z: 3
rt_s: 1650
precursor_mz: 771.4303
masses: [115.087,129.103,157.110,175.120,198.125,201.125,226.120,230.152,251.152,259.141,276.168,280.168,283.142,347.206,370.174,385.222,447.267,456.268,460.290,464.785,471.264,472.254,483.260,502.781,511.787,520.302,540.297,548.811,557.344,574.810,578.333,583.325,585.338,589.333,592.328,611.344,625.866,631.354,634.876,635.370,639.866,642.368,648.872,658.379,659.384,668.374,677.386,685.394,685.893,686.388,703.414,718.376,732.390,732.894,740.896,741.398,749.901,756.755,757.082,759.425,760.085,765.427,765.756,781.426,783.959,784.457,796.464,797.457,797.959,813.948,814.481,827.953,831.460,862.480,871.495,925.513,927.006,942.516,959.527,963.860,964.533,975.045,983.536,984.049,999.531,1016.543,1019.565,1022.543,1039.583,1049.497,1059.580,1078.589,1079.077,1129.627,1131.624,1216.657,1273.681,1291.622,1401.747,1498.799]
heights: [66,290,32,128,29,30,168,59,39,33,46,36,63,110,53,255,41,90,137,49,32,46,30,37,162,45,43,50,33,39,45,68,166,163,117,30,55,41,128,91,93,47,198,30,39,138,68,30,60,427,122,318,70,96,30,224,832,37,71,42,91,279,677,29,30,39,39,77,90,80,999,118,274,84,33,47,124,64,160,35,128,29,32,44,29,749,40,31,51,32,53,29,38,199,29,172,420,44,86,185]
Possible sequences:
1. RLDSLTKPQGSLGQLEEIATR, confident, 99%
Intensity explained: 78%
Backbone bonds with an ion: 19 of 20
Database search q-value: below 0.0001
Taxon: Acididesulfobacillus acetoxydans
Neutral mass: 2311.269 Da
Annotated peaks: 157.110 y1-H2O, 175.120 y1, 198.125 internal PQ-CO, 201.125 internal SL, 226.120 internal PQ, 230.152 internal TK, 259.141 y2-NH3, 276.168 y2, 283.142 internal PQG, 347.206 y3, 370.174 internal PQGS, 385.222 b3, 447.267 b8-H2O 2+, 456.268 b8 2+, 460.290 y4, 471.264 y8-H2O 2+, 472.254 b4, 483.260 internal PQGSL, 511.787 b9-NH3 2+, 520.302 b9 2+, 540.297 b10-NH3 2+, 548.811 b10 2+, 557.344 a5, 583.325 b11-H2O 2+, 585.338 b5, 589.333 y5, 592.328 b11 2+, 639.866 b12-H2O 2+, 648.872 b12 2+, 668.374 b6-H2O, 677.386 b13 2+, 686.388 b6, 718.376 y6, 732.894 b14-NH3 2+, 740.896 y14-H2O 2+, 749.901 y14 2+, 765.427 precursor-H2O 3+, 765.756 precursor-NH3 3+, 796.464 b7-H2O, 797.457 b7-NH3, 797.959 b15 2+, 813.948 y15 2+, 814.481 b7, 831.460 y7, 862.480 b16 2+, 927.006 b17 2+, 959.527 y8, 964.533 y18 2+, 983.536 b18 2+, 1016.543 y9, 1039.583 b9, 1078.589 y20 2+, 1129.627 y10, 1216.657 y11, 1273.681 y12, 1401.747 y13, 1498.799 y14

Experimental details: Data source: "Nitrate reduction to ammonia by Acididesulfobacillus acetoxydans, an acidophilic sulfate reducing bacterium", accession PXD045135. Organism: Acididesulfobacillus acetoxydans. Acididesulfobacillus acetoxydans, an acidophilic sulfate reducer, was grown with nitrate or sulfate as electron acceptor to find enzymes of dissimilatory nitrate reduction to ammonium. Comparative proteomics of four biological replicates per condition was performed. The digesting enzyme was trypsin. Peptides were fragmented with HCD and the spectra were recorded on Orbitrap Exploris 480.